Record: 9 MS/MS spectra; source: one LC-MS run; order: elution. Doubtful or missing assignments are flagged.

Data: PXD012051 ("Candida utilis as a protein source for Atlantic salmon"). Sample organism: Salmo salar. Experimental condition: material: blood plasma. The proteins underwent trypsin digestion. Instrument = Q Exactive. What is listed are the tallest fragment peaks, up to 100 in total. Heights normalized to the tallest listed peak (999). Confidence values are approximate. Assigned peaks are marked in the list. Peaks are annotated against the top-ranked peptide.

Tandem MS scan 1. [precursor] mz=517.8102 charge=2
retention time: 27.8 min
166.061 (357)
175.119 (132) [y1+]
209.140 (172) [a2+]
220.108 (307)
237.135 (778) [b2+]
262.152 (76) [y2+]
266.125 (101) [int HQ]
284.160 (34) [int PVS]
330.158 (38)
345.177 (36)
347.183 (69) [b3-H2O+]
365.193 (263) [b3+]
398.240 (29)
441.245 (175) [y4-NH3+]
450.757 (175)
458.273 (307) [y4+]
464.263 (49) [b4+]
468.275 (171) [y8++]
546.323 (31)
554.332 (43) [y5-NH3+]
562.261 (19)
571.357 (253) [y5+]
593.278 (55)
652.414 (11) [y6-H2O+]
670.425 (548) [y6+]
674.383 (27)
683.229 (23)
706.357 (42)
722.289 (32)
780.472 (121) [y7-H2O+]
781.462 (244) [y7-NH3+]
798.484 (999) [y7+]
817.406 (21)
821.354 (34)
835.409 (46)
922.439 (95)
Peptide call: VHQVLPVSR (prob. 0.99)
Mods: none; Cleavages seen: 7 of 8; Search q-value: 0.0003; Source protein: Complement component C6 (CO6, C0H9G0); Precursor neutral mass: 1033.606 Da; Order not fixed by the main ion series: P6-V7

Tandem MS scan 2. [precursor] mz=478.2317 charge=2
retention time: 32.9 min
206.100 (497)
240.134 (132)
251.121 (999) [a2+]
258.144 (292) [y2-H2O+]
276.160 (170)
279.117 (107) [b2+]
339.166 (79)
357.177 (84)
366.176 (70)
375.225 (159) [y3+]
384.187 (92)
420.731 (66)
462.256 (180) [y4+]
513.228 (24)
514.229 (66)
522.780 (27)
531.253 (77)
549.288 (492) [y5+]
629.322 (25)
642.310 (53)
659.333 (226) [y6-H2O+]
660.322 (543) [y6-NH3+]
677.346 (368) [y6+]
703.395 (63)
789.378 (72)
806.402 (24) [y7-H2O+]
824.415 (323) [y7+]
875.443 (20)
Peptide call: MFQSSVEK (prob. 0.99)
Mods: none; Cleavages seen: 5 of 7; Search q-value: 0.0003; Precursor neutral mass: 954.449 Da; Order not fixed by the main ion series: V6-K8

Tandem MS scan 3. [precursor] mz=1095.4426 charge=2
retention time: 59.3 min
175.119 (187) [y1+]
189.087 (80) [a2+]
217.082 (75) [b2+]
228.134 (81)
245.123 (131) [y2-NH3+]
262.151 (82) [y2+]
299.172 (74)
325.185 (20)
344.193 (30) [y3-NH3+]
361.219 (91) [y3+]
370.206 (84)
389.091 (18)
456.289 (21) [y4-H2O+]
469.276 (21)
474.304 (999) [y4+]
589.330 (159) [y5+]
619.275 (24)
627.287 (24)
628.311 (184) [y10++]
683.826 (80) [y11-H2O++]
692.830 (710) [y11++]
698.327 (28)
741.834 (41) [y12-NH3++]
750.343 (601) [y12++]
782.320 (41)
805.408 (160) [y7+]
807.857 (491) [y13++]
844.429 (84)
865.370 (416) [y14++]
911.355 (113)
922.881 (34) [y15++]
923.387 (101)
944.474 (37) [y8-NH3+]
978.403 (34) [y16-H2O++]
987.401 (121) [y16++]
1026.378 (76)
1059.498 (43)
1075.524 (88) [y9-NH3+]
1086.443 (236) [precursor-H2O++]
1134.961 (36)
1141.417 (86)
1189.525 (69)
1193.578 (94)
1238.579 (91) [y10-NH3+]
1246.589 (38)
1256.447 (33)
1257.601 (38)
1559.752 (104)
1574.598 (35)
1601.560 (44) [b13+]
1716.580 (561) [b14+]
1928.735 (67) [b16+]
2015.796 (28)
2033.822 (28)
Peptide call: SEEDDDDEYMRSEDIVSR (prob. 0.99)
Mods: none; Cleavages seen: 13 of 17; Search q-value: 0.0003; Precursor neutral mass: 2188.871 Da; Order not fixed by the main ion series: S1-E2, Y9-R11, S12-E13

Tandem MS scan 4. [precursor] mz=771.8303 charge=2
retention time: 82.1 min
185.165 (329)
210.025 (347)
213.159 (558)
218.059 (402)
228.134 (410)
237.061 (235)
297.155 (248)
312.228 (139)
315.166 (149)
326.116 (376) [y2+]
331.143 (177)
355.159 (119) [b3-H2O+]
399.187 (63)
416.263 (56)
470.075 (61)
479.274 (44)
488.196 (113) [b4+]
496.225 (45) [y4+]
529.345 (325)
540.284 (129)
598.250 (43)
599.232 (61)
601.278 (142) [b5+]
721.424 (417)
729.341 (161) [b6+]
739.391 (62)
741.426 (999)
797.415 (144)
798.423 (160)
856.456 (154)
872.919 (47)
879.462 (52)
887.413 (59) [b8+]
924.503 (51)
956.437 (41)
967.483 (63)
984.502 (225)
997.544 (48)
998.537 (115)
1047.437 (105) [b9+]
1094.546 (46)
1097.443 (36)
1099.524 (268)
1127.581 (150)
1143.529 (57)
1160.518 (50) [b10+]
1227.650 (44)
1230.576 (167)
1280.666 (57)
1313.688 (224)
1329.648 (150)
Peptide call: DKEDLQTGC(cam)LGC(cam)F (prob. 0.90)
Mods: carbamidomethylation on C9 and carbamidomethylation on C12; Cleavages seen: 7 of 12; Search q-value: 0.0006; Source protein: Retinoic acid receptor responder protein 2 (LOC123741599, A0ABM3EH65); Precursor neutral mass: 1541.646 Da; Order not fixed by the main ion series: D1-D4, T7-G8, C12-F13
Looks chimeric with: IVVMDQDPDIQLR (2+, m/z 771.40): b2+ at 213.16, b3+ at 312.23, y3+ at 416.26, y4+ at 529.35, y6+ at 741.43, y8+ at 984.50, y10+ at 1230.58, y11+ at 1329.65

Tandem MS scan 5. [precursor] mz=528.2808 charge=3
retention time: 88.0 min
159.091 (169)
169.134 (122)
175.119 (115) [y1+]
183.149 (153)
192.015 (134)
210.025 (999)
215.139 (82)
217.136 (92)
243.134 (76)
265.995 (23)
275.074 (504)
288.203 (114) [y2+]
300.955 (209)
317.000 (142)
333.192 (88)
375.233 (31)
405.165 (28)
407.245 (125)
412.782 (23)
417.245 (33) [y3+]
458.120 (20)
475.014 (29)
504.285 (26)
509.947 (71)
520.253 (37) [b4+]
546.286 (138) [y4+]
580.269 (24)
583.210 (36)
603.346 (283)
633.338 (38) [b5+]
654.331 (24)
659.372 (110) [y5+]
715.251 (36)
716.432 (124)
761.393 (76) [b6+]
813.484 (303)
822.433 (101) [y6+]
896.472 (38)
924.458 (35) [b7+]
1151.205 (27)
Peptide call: TFRDLQYLEELR (prob. 0.99)
Mods: none; Cleavages seen: 8 of 11; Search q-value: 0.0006; Precursor neutral mass: 1581.821 Da; Order not fixed by the main ion series: T1-D4

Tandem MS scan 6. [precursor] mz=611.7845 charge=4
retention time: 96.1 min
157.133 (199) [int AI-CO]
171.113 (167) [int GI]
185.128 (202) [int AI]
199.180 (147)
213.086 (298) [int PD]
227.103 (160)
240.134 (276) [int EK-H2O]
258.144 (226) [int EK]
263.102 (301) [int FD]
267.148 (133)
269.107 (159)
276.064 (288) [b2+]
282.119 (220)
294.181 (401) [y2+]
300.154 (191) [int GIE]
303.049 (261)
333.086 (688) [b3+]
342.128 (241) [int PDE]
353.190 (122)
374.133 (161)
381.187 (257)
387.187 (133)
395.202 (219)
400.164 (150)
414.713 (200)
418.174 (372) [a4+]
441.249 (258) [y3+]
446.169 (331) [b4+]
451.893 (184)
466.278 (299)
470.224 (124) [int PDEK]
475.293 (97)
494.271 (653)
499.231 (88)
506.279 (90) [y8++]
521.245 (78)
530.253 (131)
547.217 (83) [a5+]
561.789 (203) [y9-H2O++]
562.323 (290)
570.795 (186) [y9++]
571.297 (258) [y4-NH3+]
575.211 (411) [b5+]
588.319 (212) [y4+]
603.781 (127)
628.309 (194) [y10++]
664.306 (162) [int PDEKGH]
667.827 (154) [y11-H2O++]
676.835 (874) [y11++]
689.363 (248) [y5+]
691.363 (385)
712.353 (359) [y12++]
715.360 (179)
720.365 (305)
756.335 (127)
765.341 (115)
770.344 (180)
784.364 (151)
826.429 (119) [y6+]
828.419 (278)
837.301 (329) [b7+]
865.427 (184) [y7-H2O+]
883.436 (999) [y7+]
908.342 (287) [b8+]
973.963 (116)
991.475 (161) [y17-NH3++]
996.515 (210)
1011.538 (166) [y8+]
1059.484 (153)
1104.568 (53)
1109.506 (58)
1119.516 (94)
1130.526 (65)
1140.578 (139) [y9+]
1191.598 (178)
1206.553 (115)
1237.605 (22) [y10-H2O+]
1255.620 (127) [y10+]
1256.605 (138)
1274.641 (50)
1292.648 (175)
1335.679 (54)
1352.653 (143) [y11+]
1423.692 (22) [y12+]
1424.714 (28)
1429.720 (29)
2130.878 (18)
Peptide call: C(cam)DGIEFDAIAPDEKGHTFFFK (prob. 0.99)
Mods: carbamidomethylation on C1; Cleavages seen: 17 of 20; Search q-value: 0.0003; Source protein: Hemopexin (hpxb, A0A1S3MVQ2); Precursor neutral mass: 2443.109 Da; Order not fixed by the main ion series: C1-D2, F6-D7, F20-K21
Looks chimeric with: VGSHIPEYLLSGLEMHTSLYHESGLSAK (5+, m/z 611.91): b4+ at 381.19, b5+ at 494.27, y7+ at 691.36, b7+ at 720.37, y8+ at 828.42, b9+ at 996.52, y10+ at 1104.57, y11+ at 1191.60, y12+ at 1292.65

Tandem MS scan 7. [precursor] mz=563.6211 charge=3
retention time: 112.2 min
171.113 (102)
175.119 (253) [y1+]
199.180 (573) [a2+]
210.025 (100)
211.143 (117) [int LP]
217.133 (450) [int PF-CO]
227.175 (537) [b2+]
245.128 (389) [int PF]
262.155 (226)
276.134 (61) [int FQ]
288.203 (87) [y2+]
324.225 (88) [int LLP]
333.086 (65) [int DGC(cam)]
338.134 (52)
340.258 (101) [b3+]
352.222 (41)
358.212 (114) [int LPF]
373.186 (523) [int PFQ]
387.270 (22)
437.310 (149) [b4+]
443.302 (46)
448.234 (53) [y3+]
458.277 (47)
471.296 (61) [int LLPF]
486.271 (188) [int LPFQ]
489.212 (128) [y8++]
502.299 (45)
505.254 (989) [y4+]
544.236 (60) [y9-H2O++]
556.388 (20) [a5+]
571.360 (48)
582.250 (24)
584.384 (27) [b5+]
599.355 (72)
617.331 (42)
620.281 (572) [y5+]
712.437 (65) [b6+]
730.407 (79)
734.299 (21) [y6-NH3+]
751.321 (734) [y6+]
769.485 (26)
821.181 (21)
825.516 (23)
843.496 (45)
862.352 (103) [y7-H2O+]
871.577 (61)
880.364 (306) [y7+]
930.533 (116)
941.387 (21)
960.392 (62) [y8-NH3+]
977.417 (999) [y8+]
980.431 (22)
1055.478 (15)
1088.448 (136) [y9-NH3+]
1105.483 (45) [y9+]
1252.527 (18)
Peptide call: LLLPFQPEMDGC(cam)IR (prob. 0.99)
Mods: carbamidomethylation on C12; Cleavages seen: 12 of 13; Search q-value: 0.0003; Source protein: Sex hormone-binding globulin (shbg, A0A1S3N6W1); Precursor neutral mass: 1687.841 Da; Order not fixed by the main ion series: none

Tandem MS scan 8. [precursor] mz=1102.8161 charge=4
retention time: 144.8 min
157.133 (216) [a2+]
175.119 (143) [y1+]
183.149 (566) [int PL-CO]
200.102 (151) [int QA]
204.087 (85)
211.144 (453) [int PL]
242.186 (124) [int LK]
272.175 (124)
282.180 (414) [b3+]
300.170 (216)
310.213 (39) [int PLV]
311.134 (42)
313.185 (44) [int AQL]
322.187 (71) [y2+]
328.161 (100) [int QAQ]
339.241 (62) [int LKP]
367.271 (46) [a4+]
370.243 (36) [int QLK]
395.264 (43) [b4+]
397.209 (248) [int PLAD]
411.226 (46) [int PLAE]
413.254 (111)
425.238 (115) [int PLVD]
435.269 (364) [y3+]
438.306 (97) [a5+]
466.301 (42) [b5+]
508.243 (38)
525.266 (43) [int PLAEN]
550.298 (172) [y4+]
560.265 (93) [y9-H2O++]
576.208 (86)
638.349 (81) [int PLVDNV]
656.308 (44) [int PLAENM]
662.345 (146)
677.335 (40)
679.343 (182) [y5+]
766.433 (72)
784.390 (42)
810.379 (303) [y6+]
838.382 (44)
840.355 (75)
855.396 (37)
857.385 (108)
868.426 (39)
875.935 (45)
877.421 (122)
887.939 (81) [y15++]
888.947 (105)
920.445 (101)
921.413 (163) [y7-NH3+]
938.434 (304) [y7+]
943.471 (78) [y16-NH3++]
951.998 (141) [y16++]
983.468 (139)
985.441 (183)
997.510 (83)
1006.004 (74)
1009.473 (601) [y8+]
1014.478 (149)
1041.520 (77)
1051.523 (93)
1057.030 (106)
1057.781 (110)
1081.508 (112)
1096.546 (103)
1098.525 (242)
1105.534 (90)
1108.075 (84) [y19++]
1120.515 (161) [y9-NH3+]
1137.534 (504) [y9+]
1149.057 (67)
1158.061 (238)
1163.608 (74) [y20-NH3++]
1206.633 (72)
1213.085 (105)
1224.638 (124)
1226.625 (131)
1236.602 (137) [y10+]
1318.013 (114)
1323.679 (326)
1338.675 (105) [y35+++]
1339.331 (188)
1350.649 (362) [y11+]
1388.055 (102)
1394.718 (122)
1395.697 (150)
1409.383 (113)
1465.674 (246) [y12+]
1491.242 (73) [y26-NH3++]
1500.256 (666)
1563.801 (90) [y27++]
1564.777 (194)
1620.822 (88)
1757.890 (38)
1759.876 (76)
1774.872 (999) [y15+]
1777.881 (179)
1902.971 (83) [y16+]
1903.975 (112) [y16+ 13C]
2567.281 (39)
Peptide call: LAPLADNM(ox)QAQLKPLAENMQAQLKPLVDNVQAQMEDLFR (prob. 0.80); or LAPLADNMQAQLKPLAENM(ox)QAQLKPLVDNVQAQMEDLFR (prob. 0.15)
The doubt is over which residue is modified.
Source protein: Type-4 ice-structuring protein (AFP4, B5X6Y1); Precursor neutral mass: 4407.235 Da

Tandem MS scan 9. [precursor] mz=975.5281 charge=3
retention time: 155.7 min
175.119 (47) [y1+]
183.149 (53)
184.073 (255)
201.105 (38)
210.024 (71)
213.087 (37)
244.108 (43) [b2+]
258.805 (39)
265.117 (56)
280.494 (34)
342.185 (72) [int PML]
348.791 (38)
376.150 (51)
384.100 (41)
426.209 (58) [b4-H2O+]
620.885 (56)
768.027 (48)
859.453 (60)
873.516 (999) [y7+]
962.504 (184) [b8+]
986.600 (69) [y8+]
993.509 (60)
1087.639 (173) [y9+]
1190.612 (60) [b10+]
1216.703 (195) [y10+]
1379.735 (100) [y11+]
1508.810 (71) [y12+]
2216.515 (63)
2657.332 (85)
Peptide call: WGLSLKYNPMLIEYETLPIFELVR (prob. 0.90)
Mods: none; Cleavages seen: 10 of 23; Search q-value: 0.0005; Source protein: Complement component C8 alpha chain (c8a, A0A1S3LZ65); Precursor neutral mass: 2923.562 Da; Order not fixed by the main ion series: W1-G2, L3-N8, P9-M10, P18-V23